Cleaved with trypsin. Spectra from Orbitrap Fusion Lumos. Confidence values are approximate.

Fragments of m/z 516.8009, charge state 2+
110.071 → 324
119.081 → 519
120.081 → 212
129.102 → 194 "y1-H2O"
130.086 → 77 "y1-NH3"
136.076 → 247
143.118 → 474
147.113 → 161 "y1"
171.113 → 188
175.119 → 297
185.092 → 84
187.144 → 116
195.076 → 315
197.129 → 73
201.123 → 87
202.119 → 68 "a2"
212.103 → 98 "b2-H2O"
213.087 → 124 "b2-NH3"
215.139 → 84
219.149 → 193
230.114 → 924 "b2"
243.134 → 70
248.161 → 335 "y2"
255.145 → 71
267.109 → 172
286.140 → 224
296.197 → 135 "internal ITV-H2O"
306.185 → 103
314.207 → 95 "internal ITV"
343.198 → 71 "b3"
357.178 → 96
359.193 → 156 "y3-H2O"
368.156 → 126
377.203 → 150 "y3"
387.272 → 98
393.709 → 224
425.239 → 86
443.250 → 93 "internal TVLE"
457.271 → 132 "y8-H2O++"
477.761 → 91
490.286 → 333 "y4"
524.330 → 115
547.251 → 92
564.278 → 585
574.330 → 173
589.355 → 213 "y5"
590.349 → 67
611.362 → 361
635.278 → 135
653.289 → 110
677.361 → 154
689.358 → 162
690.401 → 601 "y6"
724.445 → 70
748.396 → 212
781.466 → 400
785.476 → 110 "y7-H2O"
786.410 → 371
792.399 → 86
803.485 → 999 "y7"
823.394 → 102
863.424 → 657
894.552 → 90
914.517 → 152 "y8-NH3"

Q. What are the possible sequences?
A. TQITVLETK
P(correct): 0.99
Competing matches: none

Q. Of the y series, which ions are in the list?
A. y1, y2, y3, y4, y5, y6 and y7.

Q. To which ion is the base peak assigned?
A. At m/z 803.485 the ion is y7, which denotes the last 7 residues (ITVLETK), charge 1+.

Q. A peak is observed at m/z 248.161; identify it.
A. The annotation at m/z 248.161 is y2, which stands for the last 2 residues (TK), charge 1+.

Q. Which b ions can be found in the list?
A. b2 and b3.